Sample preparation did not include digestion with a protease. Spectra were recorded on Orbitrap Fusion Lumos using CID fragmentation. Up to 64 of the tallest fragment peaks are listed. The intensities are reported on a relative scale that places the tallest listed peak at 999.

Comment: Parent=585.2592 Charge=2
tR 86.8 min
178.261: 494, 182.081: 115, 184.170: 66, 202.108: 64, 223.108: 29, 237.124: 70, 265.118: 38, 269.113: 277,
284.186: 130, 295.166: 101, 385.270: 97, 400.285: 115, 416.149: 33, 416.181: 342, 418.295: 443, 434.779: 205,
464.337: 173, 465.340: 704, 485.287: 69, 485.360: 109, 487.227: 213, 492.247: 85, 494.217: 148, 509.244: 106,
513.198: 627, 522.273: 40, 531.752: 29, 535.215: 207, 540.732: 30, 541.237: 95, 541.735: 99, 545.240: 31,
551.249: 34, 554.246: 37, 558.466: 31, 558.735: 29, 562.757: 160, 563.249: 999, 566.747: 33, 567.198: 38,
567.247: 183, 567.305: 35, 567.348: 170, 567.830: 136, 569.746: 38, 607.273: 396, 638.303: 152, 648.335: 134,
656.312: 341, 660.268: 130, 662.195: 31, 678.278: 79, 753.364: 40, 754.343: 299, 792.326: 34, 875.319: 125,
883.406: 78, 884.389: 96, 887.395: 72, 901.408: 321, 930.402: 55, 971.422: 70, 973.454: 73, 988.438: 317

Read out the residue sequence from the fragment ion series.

Precursor neutral mass is 1168.504 Da (m/z 585.2592, charge state 2+).

y ladder (C-terminus first), start = water + proton (19.018):
y1 182.081: +163.063 = Y
y2 269.113: +87.032 = S
y3 416.181: +147.068 = F
y4 563.249: +147.068 = F
y5 678.278: +115.029 = D
y6 792.326: +114.048 = N
Going from the last y ion to the whole peptide (MH+): 377.19 = an unassigned stretch

b series, reading in from the N-terminus, initial value a proton (1.007):
b2 265.118: +264.111 = a gap that may be T + Y (this step gives no order)
b4 492.247: +227.129 = a gap that may be A + R, or L/I + N, or Q + V (this step gives no order)
b5 607.273: +115.026 = D
b6 754.343: +147.070 = F
b7 901.408: +147.065 = F
b8 988.438: +87.030 = S
From the last b ion to the whole peptide (MH+, less water): 163.06 = Y

From b 265.118, y 792.326 and the neutral mass: 113.07 = L/I

Combined: {264.111}LNDFFSY. These steps give only the mass of each gap. Each L may be isoleucine.

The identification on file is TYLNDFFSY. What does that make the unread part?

Gap 264.111 -> TY (264.111)
Calculated mass 1168.508 Da; observed 1168.504 Da.

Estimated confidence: near certain
Annotated peaks: y1 = 182.081 | a2 = 237.124 | b2 = 265.118 | y2 = 269.113 | y3 = 416.181 | b4 = 492.247 | y4-H2O = 545.240 | y4 = 563.249 | b5 = 607.273 | y5-H2O = 660.268 | y5 = 678.278 | b6 = 754.343 | y6 = 792.326 | b7-H2O = 883.406 | b7-NH3 = 884.389 | y7-H2O = 887.395 | b7 = 901.408 | b8-NH3 = 971.422 | b8 = 988.438